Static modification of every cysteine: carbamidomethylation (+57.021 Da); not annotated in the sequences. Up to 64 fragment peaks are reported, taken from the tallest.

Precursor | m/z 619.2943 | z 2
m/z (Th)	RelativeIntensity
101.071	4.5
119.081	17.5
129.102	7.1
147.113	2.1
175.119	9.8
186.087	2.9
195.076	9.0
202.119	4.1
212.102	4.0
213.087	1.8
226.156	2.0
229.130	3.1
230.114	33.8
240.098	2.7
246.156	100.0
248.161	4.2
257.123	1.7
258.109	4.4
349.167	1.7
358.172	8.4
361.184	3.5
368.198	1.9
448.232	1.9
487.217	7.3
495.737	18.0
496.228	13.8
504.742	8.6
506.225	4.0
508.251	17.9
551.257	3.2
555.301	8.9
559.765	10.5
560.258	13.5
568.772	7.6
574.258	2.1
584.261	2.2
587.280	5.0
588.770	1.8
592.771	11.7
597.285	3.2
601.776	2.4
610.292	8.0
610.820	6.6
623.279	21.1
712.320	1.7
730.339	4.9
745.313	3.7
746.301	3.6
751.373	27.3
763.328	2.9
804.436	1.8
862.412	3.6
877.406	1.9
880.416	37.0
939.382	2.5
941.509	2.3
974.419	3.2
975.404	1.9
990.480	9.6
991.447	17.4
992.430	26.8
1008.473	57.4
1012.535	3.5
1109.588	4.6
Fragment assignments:
175.119	y1 +R
246.156	y2 +A
361.184	y3 +D
508.251	y4 +F
623.279	y5 +D
751.373	y6 +K
880.416	y7 +E
1008.473	y8 +Q
504.742	y8^2
568.772	y9^2 +Q
230.114	b2 +TQ
358.172	b3 +Q
487.217	b4 +E
730.339	b6 +KD
877.406	b7 +F
992.430	b8 +D
229.130	y2-NH3
862.412	y7-H2O
991.447	y8-NH3
495.737	y8-H2O^2
496.228	y8-NH3^2
559.765	y9-H2O^2
560.258	y9-NH3^2
212.102	b2-H2O
213.087	b2-NH3
712.320	b6-H2O
974.419	b8-H2O
975.404	b8-NH3
202.119	a2
610.292	precursor-H2O^2
240.098	int QE-H2O
257.123	int QQ
258.109	int QE
506.225	int KDFD
101.071	immonium Q
Peptide: TQQEKDFDAR
Match probability: 99%
Precursor mass error: +0.5 ppm
Cleavages seen: 9 of 9
Organism: Toxoplasma gondii
Measured neutral mass: 1236.574 Da
Residues whose order the peaks leave open: none

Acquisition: Material from Toxoplasma gondii ME49 was analysed. Recorded for this sample: strain: ME49; extract: in-gel tryptic digest. Digestion was done with trypsin. Instrument of acquisition: Orbitrap Eclipse.